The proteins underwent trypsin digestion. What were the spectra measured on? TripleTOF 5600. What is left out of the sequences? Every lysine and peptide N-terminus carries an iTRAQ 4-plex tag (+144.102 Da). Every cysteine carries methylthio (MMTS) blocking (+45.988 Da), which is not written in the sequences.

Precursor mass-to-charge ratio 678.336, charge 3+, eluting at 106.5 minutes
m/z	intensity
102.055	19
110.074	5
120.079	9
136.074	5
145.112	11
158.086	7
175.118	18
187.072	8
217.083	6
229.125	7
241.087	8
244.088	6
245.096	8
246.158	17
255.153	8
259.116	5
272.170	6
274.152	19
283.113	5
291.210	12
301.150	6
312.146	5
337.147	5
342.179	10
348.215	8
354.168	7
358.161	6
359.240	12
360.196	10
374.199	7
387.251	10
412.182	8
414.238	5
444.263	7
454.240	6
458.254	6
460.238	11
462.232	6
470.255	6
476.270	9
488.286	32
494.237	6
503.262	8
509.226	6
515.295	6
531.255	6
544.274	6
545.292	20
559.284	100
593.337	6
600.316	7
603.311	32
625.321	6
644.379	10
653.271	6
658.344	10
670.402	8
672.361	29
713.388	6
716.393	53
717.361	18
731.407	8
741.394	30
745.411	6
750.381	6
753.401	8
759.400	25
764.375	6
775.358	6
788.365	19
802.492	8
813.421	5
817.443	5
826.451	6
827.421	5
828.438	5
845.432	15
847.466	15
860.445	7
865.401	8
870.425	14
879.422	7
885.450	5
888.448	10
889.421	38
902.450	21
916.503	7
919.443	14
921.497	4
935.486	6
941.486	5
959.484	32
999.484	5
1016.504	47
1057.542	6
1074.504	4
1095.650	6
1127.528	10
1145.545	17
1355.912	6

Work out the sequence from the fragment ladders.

Precursor neutral mass is 2031.986 Da (m/z 678.336, charge state 3+).

The y series is read from the C-terminus and starts from water plus a proton (19.018):
y1 175.118: +156.100 = R
y2 246.158: +71.040 = A
y3 359.240: +113.082 = L/I
y4 488.286: +129.046 = E
y5 603.311: +115.025 = D
y6 716.393: +113.082 = L/I
y7 845.432: +129.039 = E
y8 902.450: +57.018 = G
y9 959.484: +57.034 = G
y10 1016.504: +57.020 = G
y11 1145.545: +129.041 = E
Difference between MH+ and the last y ion: 887.45 = an unassigned stretch

Start at 1.007 (a proton) and follow the b series from the N-terminus:
b1 274.152: +273.145 = E with the terminal +144.10
b3 444.263: +170.111 = a gap, perhaps A + V, or G + L/I
b4 559.284: +115.021 = D
b5 672.361: +113.077 = L/I
b6 759.400: +87.039 = S
b7 888.448: +129.048 = E
b9 1074.504: +186.056 = a gap, perhaps A + D, or E + G

Reading, N- to C-terminus: E{170.111}DLSEEGGGELDELAR (unresolved stretches are given as masses). I and L are not distinguished.

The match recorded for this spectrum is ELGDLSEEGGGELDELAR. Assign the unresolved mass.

LG weighs 170.106, for the gap of 170.111.
Total: 2031.972 Da calculated, 2031.986 Da from the precursor.

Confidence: 0.99
Ions assigned: 102.055 [Imm-E]; 175.118 [y1+]; 187.072 [internal EG]; 217.083 [internal SE]; 229.125 [y2-NH3+]; 246.158 [y2+]; 274.152 [b1+]; 358.161 [internal ELD]; 359.240 [y3+]; 444.263 [b3+]; 488.286 [y4+]; 559.284 [b4+]; 603.311 [y5+]; 672.361 [b5+]; 716.393 [y6+]; 731.407 [a6+]; 741.394 [b6-H2O+]; 759.400 [b6+]; 827.421 [y7-H2O+]; 845.432 [y7+]; 860.445 [a7+]; 870.425 [b7-H2O+]; 888.448 [b7+]; 902.450 [y8+]; 941.486 [y9-H2O+]; 959.484 [y9+]; 999.484 [b8-H2O+]; 1016.504 [y10+]; 1074.504 [b9+]; 1127.528 [y11-H2O+]; 1145.545 [y11+]